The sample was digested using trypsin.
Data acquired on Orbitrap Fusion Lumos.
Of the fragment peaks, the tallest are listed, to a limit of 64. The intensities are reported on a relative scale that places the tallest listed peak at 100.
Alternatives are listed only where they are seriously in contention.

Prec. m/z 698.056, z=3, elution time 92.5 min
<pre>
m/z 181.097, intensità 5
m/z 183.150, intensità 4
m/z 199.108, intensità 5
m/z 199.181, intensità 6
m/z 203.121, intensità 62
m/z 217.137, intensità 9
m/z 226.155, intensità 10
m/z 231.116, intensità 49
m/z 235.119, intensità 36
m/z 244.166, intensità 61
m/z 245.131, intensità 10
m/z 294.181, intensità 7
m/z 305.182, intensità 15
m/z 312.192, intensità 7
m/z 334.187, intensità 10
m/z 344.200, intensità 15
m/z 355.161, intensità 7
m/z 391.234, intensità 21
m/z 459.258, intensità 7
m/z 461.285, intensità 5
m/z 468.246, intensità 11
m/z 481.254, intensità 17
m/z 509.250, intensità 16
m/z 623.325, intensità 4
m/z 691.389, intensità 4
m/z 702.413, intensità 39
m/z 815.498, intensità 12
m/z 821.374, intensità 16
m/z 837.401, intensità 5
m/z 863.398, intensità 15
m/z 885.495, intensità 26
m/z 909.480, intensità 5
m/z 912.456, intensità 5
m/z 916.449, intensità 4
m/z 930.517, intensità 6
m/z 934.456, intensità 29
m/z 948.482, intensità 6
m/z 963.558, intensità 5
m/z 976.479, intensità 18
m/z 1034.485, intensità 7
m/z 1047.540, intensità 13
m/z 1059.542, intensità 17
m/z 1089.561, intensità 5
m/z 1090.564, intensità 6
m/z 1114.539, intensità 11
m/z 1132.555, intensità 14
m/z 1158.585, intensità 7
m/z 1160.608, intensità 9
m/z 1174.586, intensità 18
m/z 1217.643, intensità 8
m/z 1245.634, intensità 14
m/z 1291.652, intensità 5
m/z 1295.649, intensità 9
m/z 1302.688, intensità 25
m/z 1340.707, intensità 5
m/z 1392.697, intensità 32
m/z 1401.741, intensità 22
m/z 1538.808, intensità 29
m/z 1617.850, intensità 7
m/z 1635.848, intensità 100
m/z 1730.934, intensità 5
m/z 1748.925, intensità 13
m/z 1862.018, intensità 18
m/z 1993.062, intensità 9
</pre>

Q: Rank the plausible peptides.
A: VMILPHVKDEDLPTLFPK
Conf.: 0.99

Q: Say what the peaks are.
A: y2 +PK (244.17); y3 +F (391.23); y6 +PTL (702.41); y7 +L (815.50); y8 +D (930.52); y9 +E (1059.54); y10 +D (1174.59); y11 +K (1302.69); y12 +V (1401.74); y13 +H (1538.81); y14 +P (1635.85); y15 +L (1748.93); y16 +I (1862.02); y17 +M (1993.06); b2 +VM (231.12); b3 +I (344.20); b6 +LPH (691.39); y2-H2O (226.16); y5-H2O++ (294.18); y14-H2O (1617.85); y15-H2O (1730.93); a2 (203.12); internal-PT-H2O (181.10); internal-PT (199.11); internal-MI-CO (217.14); internal-PH (235.12); internal-MI (245.13); internal-PHV (334.19); internal-PTLF (459.26); internal-ILPH (461.29)

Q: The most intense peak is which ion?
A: The peak at m/z 1635.848 comes from y14, that is, the last 14 residues (PHVKDEDLPTLFPK), charge 1+.

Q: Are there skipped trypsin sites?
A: Yes, 1: after K8.

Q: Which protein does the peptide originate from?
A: 1-Cys peroxiredoxin (g.13796, A0A1B6G202, Cuerna arida), residues 211 to 228.